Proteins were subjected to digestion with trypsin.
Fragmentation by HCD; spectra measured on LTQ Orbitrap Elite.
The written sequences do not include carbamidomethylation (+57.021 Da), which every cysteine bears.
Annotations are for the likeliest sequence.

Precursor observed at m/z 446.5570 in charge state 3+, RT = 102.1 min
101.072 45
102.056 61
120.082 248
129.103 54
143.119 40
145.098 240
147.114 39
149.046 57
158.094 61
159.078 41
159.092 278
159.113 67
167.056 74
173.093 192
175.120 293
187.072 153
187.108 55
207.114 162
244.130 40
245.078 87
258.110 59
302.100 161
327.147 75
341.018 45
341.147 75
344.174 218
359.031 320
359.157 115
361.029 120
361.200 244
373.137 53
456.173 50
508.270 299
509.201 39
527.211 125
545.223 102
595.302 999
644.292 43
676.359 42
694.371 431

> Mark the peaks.
y1 175.120
y2 361.200
y3 508.270
y4 595.302
y5 694.371
b2 173.093
b3 244.130
b4 359.157
b6 545.223
b7 644.292
y1-NH3 158.094
y2-NH3 344.174
y5-H2O 676.359
b4-H2O 341.147
b6-H2O 527.211
a2 145.098
internal AD-CO 159.078
internal VS-CO 159.113
internal AD 187.072
internal VS 187.108
internal DE 245.078
internal AAD 258.110
internal DEG 302.100
internal ADEG 373.137
imm. E 102.056
imm. F 120.082
imm. W 159.092

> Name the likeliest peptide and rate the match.
1. TAADEGVVSFWR, 99%

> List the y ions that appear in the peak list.
y1, y2, y3, y4 and y5.